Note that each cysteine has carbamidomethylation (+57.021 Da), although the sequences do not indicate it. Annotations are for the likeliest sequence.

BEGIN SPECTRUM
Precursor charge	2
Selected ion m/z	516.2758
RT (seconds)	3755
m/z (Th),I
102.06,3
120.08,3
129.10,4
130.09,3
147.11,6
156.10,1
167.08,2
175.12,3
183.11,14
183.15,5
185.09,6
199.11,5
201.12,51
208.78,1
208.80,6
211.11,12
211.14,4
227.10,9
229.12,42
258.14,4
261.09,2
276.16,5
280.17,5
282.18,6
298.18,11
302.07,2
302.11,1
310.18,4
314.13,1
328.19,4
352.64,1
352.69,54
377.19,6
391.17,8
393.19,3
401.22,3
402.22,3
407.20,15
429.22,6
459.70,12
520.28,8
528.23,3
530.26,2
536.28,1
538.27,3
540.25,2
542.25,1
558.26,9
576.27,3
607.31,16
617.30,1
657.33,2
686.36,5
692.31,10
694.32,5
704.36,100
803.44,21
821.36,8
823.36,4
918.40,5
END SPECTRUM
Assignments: {"147.11": "y1", "276.16": "y2", "407.20": "y3", "520.28": "y4", "607.31": "y5", "704.36": "y6", "352.69": "y6++", "803.44": "y7", "402.22": "y7++", "229.12": "b2", "328.19": "b3", "129.10": "y1-H2O", "130.09": "y1-NH3", "258.14": "y2-H2O", "686.36": "y6-H2O", "211.11": "b2-H2O", "310.18": "b3-H2O", "102.06": "a1", "201.12": "a2", "167.08": "internal-PS-H2O", "185.09": "internal-PS", "261.09": "internal-ME", "280.17": "internal-PSI-H2O", "298.18": "internal-PSI", "429.22": "internal-PSIM", "558.26": "internal-PSIME"}
Sequence: EVVPSIMEK [99%]
Precursor mass error: +0.2 ppm
Intensity explained: 74%
Cleavages seen: 7 of 8
Source protein: Large ribosomal subunit protein uL5 (rplE, A0A3S6QMI5)
Precursor neutral mass: 1030.537 Da
Order not fixed by the main ion series: E1-V2

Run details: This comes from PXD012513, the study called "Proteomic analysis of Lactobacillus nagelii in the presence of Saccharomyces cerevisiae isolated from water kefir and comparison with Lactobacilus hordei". The sample: organism: Liquorilactobacillus hordei; strain: TMW 1.1822; material: whole culture cells; treatment: none (single culture); time: 10 hour; medium: water kefir medium. Enzyme: trypsin. The measurements used Q Exactive HF as the mass spectrometer and HCD for fragmentation.